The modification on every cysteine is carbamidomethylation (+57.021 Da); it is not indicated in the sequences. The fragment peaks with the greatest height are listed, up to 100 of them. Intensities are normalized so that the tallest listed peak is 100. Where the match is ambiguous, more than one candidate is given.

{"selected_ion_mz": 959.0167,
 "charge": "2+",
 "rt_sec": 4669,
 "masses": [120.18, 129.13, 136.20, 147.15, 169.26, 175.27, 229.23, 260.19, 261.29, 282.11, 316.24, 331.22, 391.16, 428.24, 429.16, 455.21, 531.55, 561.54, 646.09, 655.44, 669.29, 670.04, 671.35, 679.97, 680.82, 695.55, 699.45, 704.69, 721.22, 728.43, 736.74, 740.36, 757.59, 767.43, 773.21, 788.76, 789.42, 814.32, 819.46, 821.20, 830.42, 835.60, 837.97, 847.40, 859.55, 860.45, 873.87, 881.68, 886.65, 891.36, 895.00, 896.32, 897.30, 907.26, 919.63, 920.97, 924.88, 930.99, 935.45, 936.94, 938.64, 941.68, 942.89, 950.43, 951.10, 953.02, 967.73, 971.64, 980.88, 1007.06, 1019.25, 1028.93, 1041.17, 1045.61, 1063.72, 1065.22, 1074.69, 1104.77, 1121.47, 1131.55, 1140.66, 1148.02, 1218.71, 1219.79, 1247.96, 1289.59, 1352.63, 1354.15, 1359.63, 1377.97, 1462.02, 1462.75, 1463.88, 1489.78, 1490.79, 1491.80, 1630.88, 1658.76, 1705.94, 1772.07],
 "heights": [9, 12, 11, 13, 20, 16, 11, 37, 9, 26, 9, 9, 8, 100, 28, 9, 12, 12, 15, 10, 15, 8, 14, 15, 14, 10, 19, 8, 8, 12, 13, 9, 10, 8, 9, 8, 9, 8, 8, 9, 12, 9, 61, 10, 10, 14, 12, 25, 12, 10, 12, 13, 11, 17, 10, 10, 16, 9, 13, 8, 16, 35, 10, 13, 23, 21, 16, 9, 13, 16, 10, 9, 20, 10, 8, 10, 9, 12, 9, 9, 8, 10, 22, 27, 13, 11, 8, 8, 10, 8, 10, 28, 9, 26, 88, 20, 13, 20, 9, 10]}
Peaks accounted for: 147.15 (y_1); 260.19 (y_2); 331.22 (y_3); 428.24 (y_4); 699.45 (y_7); 1074.69 (y_10); 837.97 (y_16^2+); 895.00 (y_17^2+); 1218.71 (b_12); 1289.59 (b_13); 1489.78 (b_15); 1359.63 (b_14-17); 129.13 (b_2 or y_1-18); 728.43 (b_8-18 or y_14^2+); 120.18 (Imm-F); 429.16 (y_4 13C)
Candidates:
1. AGDAFGARPLFDASLPALK, probability 99%
Molecular formula: C88H137N23O25; Monoisotopic mass: 1916.0156 Da; Error: +1.7 ppm; Explained intensity: 26%; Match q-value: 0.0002; Residues the ladder does not order: A1-G2, A4-P9, L10-D12, S14-L15

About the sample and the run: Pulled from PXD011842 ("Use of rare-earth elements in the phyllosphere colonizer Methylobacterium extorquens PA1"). Source species: Methylorubrum extorquens PA1. Proteins were digested with trypsin. Instrument: Orbitrap Fusion; fragmentation: HCD. The fragment scans are low resolution (about ±0.5 m/z).